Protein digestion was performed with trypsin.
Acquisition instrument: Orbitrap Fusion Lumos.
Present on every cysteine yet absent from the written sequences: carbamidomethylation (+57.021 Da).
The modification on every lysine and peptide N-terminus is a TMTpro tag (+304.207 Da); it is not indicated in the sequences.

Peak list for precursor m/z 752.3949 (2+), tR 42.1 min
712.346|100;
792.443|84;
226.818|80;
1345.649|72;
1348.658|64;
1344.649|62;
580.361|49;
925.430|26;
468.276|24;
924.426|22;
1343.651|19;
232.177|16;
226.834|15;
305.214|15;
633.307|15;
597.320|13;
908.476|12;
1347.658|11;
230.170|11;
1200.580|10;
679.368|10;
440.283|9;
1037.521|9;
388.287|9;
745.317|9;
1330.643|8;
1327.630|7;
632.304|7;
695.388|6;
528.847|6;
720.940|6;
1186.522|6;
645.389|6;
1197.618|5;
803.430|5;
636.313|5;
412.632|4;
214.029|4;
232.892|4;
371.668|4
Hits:
  YEDPDKE: 0.99
Formula: C54[13C]14H104N10[15N]4O23
Calculated monoisotopic mass: 1502.7750 Da
Precursor error: +0.2 ppm
Share of listed intensity explained: 39%
Bond coverage: 5 of 6
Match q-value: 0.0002
Order taken from the database: K6-E7
Ions assigned: 712.346 is b3, 792.443 is y4, 580.361 is y2, 468.276 is b1, 924.426 is b5, 305.214 is cleaved tag, 597.320 is b2, 440.283 is a1, 695.388 is y3, 645.389 is internal-PDK